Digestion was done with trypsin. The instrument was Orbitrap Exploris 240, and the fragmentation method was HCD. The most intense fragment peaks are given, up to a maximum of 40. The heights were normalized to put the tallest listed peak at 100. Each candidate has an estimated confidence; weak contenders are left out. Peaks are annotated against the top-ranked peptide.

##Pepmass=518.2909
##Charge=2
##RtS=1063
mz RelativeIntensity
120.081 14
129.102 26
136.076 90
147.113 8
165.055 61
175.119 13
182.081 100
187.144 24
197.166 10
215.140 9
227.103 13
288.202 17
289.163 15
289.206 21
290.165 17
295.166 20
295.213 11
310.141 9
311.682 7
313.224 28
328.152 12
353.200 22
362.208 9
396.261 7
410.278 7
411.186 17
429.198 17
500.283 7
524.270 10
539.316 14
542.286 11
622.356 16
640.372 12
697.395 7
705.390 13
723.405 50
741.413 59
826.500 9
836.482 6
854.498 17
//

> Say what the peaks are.
182.081 [y1], 295.166 [y2], 313.224 [b3], 410.278 [b4], 539.316 [b5], 640.372 [b6], 741.413 [b7], 854.498 [b8], 295.213 [b3-H2O], 622.356 [b6-H2O], 311.682 [b6-H2O 2+], 723.405 [b7-H2O], 362.208 [b7-H2O 2+], 836.482 [b8-H2O], 826.500 [a8], 187.144 [int TL-CO], 215.140 [int TL], 227.103 [int PE], 310.141 [int PET-H2O], 328.152 [int PET], 429.198 [int PETT], 542.286 [int PETTL], 136.076 [imm Y]

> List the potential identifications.
KALPETTLY - very high, 99%

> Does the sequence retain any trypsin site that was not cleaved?
n = 1; after K1.

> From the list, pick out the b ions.
b3, b4, b5, b6, b7 and b8.

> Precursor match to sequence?
Computed m/z 518.2897, giving +2.3 ppm error.